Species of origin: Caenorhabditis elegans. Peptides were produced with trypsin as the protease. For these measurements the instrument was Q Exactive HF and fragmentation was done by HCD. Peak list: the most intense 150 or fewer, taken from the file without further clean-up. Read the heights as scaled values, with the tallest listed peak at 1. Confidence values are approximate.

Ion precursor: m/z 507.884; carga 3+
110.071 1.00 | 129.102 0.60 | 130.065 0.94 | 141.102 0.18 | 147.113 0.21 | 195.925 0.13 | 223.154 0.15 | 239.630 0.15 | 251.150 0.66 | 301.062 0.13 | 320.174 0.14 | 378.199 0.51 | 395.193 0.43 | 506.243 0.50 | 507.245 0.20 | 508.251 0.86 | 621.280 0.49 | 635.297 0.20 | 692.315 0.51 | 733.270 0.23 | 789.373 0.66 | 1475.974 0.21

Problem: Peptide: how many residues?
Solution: Residue count: 13.

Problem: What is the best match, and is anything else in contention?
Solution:
1) HLS(ph)WEPANESGSK | very high

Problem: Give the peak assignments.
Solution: [(147.113, "y(1)"), (378.199, "y(4)"), (621.280, "y(6)"), (692.315, "y(7)"), (789.373, "y(8)"), (395.193, "y(8)++"), (251.150, "b(2)"), (733.270, "b(5)"), (129.102, "y(1)-H2O"), (320.174, "b(3)-H3PO4"), (635.297, "b(5)-H3PO4"), (223.154, "a(2)"), (110.071, "immonium H")]